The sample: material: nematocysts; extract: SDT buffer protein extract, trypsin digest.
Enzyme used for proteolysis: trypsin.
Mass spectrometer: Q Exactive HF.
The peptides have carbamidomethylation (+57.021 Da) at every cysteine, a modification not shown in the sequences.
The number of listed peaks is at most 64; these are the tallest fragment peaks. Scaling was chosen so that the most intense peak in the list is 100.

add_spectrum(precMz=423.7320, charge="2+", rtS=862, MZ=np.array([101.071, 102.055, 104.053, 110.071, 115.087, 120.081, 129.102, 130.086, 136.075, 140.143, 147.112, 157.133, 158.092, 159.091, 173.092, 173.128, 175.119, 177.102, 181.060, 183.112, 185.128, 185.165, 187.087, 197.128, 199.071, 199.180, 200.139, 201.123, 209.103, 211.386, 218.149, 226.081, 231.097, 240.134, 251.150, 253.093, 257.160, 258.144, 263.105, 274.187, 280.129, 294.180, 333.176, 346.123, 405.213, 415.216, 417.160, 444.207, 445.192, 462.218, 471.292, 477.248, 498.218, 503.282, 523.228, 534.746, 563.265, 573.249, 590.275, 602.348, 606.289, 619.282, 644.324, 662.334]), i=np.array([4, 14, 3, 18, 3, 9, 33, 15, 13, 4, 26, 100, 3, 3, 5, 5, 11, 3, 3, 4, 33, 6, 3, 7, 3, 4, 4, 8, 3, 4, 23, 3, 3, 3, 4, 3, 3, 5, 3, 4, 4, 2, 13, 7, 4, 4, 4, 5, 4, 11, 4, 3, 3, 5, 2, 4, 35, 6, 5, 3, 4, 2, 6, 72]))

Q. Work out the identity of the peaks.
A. 147.112: y1, 218.149: y2, 333.176: y3, 462.218: y4, 563.265: y5, 662.334: y6, 185.128: b2, 129.102: y1-H2O, 130.086: y1-NH3, 200.139: y2-H2O, 201.123: y2-NH3, 444.207: y4-H2O, 445.192: y4-NH3, 644.324: y6-H2O, 157.133: a2, 415.216: parent-NH3²⁺, 231.097: internal-TE, 346.123: internal-TED, 417.160: internal-TEDA, 102.055: Imm-E

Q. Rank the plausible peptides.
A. AIVTEDAK (99%)

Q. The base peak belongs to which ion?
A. The peak at m/z 157.133 is assigned to a2, which represents the first 2 residues (AI), charge 1+, minus CO.

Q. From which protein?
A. Ras-related protein Rab-25 (LOC116295802, A0A6P8HW68, Actinia tenebrosa), residues 134 to 141.

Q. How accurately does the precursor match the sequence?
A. Error in ppm: 0.0 (calculated m/z 423.7320).